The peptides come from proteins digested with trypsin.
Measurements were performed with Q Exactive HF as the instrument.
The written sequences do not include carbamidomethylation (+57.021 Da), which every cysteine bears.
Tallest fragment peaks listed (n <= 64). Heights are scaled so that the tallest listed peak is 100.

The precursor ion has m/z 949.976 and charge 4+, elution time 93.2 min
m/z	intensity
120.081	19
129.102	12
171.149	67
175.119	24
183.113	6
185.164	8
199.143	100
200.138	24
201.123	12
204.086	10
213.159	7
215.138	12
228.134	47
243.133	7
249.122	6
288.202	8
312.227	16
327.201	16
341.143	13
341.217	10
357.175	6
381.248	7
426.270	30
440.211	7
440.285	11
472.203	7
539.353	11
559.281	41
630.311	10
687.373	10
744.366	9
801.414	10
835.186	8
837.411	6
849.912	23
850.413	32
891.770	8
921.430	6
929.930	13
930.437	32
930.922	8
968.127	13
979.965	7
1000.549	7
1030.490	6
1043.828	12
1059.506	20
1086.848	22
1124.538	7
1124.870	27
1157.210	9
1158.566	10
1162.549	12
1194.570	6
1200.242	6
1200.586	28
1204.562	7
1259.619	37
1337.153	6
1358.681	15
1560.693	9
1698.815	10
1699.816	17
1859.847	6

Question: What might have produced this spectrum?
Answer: VVINIEDINDNRPVFTVCPNEVTVEENKPTGER - 99%

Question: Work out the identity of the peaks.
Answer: 120.081 [F immonium], 171.149 [a(2)], 175.119 [y(1)], 183.113 [internal-TV-H2O], 185.164 [internal-VI-CO], 199.143 [b(2)], 200.138 [internal-IN-CO], 201.123 [internal-TV], 213.159 [internal-VI], 215.138 [internal-IE-CO], 228.134 [internal-IN], 243.133 [internal-IE], 249.122 [internal-FT], 312.227 [b(3)], 327.201 [internal-VIN], 341.143 [internal-PNE], 341.217 [internal-INI], 357.175 [internal-NIE], 426.270 [b(4)], 440.211 [internal-PNEV], 440.285 [internal-VINI], 472.203 [internal-NIED], 539.353 [b(5)], 559.281 [y(5)], 630.311 [y(11)^2+], 687.373 [y(6)], 744.366 [y(13)^2+], 801.414 [y(7)], 849.912 [y(15)^2+], 850.413 [y(15)^2+ isotope], 929.930 [y(16)^2+], 1043.828 [y(27)^3+], 1059.506 [y(9)], 1086.848 [y(28)^3+], 1124.538 [y(29)^3+], 1124.870 [y(29)^3+ isotope], 1158.566 [y(10)], 1162.549 [y(30)^3+], 1200.242 [y(31)^3+], 1259.619 [y(11)], 1358.681 [y(12)], 1698.815 [y(15)], 1699.816 [y(15) isotope]

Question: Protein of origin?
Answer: Protocadherin Fat 4 (FAT4, A0A2B4T2G2), residues 2200 to 2232.

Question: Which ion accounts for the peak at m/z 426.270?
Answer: m/z 426.270 corresponds to b(4), i.e. the first 4 residues (VVIN), charge 1+.

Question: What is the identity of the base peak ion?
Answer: The identity of the m/z 199.143 peak is b(2): the first 2 residues (VV), charge 1+.